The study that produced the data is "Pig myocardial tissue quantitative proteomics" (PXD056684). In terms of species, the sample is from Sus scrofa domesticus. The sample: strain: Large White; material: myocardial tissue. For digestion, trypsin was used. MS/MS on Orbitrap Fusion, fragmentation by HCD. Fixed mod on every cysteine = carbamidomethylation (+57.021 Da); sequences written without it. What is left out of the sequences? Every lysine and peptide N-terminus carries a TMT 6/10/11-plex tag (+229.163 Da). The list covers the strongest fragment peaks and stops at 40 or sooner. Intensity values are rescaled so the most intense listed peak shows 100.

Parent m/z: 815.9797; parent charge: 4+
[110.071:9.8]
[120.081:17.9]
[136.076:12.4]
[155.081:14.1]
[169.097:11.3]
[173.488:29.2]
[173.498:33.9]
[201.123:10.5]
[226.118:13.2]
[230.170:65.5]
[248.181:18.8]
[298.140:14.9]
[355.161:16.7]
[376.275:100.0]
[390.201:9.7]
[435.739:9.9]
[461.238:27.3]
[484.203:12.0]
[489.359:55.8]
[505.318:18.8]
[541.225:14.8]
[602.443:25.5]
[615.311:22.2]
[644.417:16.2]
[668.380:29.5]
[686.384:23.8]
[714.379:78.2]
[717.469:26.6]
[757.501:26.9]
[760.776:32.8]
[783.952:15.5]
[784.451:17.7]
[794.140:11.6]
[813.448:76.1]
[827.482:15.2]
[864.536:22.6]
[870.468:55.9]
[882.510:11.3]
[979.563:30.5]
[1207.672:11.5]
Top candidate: LTLGDREVELLKPIEDVTIYEK
Confidence: 0.90
Modifications: only the fixed ones | Chemical formula: C140[13C]12H253N30[15N]3O44 | Precursor error: +0.3 ppm
Fragment ions:
136.08  imm. Y
230.17  tag ion
376.28  y1
505.32  y2
668.38  y3
760.78  b16^3+
827.48  b18^3+
882.51  y5